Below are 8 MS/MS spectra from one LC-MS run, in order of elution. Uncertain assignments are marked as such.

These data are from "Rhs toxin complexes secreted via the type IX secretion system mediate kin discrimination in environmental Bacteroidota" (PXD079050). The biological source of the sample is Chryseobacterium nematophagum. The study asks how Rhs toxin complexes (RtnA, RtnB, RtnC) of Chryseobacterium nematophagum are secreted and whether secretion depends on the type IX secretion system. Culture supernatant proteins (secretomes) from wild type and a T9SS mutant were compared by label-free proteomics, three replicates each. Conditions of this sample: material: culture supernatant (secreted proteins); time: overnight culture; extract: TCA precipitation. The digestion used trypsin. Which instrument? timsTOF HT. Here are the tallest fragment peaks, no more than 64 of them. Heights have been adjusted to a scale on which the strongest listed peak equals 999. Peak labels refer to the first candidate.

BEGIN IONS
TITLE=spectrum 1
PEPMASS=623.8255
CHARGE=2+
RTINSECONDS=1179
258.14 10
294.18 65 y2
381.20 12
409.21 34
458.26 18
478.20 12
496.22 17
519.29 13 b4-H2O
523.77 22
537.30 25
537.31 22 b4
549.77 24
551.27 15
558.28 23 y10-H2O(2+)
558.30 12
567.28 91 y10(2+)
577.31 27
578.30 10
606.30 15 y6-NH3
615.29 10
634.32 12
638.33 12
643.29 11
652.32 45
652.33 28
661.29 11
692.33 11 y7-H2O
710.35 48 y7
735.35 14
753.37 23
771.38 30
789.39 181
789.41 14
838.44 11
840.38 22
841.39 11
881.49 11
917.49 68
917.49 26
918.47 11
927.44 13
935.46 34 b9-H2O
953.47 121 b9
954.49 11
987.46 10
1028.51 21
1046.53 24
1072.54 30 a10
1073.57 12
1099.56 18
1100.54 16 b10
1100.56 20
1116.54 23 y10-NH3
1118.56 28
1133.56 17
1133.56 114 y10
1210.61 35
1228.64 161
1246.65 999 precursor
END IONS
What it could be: {"IIFYSNSAGFK": 0.30}
Precursor neutral mass: 1245.636 Da

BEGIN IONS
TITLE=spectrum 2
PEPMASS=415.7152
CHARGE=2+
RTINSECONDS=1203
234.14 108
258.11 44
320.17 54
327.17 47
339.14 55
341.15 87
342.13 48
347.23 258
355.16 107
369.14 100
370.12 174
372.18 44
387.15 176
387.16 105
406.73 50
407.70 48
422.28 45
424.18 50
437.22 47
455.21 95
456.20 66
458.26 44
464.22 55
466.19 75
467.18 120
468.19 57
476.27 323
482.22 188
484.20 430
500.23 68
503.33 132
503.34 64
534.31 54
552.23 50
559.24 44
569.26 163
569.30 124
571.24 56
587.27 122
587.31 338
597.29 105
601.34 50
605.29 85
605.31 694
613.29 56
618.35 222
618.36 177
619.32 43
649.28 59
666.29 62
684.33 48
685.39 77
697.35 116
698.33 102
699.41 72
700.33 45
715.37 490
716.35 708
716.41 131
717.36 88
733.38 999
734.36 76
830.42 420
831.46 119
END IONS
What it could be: not identified
Precursor neutral mass: 829.416 Da

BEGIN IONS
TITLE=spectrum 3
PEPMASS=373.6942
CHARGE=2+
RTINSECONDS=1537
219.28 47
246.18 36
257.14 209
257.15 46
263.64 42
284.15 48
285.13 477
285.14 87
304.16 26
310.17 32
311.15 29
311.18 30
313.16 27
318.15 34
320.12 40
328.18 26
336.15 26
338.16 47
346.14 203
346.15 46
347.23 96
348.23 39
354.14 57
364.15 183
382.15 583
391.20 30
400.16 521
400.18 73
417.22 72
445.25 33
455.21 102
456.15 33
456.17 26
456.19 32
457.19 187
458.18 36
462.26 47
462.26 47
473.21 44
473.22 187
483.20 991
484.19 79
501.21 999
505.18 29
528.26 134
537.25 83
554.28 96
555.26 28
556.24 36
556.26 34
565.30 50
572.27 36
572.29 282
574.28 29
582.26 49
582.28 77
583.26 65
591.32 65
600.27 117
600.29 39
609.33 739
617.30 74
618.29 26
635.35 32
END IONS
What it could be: unassigned
Precursor neutral mass: 745.374 Da

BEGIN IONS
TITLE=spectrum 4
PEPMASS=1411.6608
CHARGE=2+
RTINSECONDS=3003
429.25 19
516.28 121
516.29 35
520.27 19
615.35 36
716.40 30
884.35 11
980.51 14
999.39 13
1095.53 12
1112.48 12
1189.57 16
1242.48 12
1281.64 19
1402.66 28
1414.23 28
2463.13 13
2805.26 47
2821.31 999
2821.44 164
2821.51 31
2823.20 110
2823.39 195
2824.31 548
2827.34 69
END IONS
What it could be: unassigned
Precursor neutral mass: 2821.307 Da
Seems to contain ions of: SALSSGC(cam)GYDIMALNSVDYTTVSPNAK (2+, m/z 1411.16): y5 516.28, y6 615.35, y7 716.40, y9 980.51, y10 1095.53, y23 2463.13

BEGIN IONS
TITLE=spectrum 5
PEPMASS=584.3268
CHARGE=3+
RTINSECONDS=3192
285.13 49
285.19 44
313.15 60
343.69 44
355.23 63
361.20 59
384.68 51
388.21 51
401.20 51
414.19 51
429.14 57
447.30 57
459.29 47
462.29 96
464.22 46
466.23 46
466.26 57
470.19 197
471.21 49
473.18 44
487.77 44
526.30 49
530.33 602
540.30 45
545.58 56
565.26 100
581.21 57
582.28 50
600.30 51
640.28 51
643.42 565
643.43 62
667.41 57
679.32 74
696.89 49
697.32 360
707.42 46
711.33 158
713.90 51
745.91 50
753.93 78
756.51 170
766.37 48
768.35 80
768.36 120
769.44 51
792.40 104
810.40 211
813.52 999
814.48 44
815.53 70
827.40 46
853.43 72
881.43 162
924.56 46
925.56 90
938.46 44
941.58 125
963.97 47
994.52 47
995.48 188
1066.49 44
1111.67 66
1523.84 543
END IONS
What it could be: unidentified
Precursor neutral mass: 1749.959 Da

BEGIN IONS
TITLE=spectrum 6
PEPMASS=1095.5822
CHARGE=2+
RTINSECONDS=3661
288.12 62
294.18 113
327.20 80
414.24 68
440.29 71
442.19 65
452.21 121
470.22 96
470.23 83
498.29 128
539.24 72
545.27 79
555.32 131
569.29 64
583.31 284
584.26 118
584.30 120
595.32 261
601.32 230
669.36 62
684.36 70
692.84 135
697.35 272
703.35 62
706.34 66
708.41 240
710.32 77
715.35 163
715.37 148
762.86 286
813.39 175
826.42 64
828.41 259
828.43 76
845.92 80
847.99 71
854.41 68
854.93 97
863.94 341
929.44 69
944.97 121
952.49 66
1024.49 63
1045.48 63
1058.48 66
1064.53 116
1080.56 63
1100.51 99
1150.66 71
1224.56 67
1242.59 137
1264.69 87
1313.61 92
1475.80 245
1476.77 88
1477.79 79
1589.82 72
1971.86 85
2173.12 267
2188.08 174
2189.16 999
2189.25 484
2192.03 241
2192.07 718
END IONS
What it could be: no peptide assigned
Precursor neutral mass: 2189.150 Da

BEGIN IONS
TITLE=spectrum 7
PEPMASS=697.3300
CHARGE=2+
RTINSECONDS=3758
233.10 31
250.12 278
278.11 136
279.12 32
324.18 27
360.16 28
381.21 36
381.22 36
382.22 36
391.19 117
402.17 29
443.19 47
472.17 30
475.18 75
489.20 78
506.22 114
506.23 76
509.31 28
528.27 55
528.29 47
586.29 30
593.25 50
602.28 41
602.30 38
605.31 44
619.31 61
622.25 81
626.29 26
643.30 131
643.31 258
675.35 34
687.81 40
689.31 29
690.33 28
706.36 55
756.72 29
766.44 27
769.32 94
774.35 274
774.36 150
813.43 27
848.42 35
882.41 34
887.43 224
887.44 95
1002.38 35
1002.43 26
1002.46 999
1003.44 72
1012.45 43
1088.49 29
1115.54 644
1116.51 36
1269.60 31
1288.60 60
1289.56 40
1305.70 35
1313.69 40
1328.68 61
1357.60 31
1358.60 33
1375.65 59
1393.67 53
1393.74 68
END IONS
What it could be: unidentified
Precursor neutral mass: 1392.645 Da
Seems to contain ions of: NYIDLMDFFSK (2+, m/z 696.83): b2 278.11, y3 381.21, b3 391.19, b4 506.22, b5 619.31, y5 643.31, y6 774.35, y7 887.43, y8 1002.46, y9 1115.54

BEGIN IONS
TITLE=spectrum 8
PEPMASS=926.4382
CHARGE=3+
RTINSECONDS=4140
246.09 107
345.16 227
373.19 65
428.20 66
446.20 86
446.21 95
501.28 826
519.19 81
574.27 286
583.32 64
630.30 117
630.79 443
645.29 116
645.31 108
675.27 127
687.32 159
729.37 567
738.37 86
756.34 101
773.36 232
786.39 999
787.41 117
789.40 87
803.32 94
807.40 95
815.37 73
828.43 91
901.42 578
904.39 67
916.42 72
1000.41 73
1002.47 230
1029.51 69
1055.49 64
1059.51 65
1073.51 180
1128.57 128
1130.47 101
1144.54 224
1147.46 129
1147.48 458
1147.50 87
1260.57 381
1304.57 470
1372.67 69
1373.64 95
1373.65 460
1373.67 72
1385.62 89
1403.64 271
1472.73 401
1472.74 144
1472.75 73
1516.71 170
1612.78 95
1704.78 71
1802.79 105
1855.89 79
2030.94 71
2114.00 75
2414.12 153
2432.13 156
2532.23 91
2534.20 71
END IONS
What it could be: unassigned
Precursor neutral mass: 2776.293 Da
Seems to contain ions of: NMVTGAAQMDGAILVC(cam)AATDGPMPQTR (3+, m/z 926.09): b2 246.09, b3 345.16, y4 501.28, b6 574.27, b7 645.31, y6 729.37, b8 773.36, y7 786.39, y8 901.42, y9 1002.47, y10 1073.51, y11 1144.54, b12 1147.48, b13 1260.57, y12 1304.57, b14 1373.65, y13 1403.64, b15 1472.73, y24 2432.13